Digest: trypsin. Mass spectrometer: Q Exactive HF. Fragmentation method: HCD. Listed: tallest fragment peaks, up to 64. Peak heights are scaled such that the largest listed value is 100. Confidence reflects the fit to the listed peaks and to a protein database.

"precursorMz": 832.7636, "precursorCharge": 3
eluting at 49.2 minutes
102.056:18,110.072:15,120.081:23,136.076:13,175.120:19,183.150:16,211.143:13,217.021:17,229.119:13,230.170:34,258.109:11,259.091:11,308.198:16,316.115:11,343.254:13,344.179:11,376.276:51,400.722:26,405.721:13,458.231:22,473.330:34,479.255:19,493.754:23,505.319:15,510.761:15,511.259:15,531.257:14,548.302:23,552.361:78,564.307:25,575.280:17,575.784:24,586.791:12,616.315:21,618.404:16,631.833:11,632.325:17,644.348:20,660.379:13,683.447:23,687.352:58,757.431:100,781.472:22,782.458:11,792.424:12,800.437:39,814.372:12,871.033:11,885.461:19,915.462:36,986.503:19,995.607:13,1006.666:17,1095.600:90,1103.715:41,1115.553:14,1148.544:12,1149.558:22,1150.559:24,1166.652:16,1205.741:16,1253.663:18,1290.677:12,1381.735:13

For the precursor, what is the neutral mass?
It is 2495.269 Da, since (m/z − 1.00728) × 3 gives that value.

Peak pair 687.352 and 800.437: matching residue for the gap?
A difference of 113.085 is observed; it matches leucine or isoleucine (L/I), residue mass 113.084.

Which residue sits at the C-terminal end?
Arginine (R).

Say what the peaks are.
* 1095.600 = y9
* 687.352 = b5
* 800.437 = b6
* 915.462 = b7
* 230.170 = tag ion
* 548.302 = y9++
* 616.315 = b4
* 175.120 = y1
* 986.503 = b8
* 885.461 = y7
* 1253.663 = y11
* 102.056 = E immonium
* 1166.652 = y10
* 110.072 = H immonium
* 1115.553 = b9
* 1381.735 = y13
* 316.115 = int. DAE
* 258.109 = int. AAD

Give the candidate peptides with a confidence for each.
1) (tmt)-EAADAIDAEGASAPLMELLHSR - confident, 99%
Likely also present: (tmt)-EGDIIPPLTGATPPLIGHLK(tmt), charge 3, m/z 833.17; its peaks: y1 376.276, b4 644.348, b5 757.431, y7 1006.666, y8 1103.715